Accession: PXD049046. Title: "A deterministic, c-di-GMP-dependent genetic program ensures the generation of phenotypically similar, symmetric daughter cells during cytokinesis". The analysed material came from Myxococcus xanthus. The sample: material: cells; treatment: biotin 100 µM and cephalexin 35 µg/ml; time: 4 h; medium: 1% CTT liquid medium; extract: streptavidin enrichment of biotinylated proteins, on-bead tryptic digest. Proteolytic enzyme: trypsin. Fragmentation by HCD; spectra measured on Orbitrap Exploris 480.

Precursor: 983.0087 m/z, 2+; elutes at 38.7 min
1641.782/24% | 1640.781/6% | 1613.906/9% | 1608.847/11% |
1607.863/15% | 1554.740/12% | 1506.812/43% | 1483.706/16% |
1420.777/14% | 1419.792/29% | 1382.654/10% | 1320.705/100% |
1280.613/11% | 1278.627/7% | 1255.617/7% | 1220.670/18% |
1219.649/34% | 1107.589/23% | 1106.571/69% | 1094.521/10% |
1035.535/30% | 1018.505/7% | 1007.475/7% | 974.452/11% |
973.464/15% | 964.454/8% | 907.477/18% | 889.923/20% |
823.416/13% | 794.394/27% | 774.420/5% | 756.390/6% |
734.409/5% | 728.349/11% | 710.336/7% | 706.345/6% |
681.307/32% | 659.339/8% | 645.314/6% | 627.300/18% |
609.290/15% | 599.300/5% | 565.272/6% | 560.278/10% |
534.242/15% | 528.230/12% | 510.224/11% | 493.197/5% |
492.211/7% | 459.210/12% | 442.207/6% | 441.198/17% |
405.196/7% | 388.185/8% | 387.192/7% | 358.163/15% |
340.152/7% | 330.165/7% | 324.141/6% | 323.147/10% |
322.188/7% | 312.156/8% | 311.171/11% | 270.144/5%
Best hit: EDLTSVTLAQIIFEEEK
How sure: almost certain
Modified residues: none; Chemical formula: C87H141N19O32; Mass error: +2.0 ppm; Precursor neutral mass: 1964.003 Da
Matched peaks: 330.165 is a3; 340.152 is b3-18; 358.163 is b3; 387.192 is y3-18; 405.196 is y3; 441.198 is b4-18; 459.210 is b4; 528.230 is b5-18; 534.242 is y4; 627.300 is b6-18; 645.314 is b6; 681.307 is y5; 728.349 is b7-18; 794.394 is y6; 907.477 is y7; 1018.505 is y8-17; 1035.535 is y8; 1106.571 is y9; 1219.649 is y10; 1320.705 is y11; 1419.792 is y12; 1506.812 is y13; 1607.863 is y14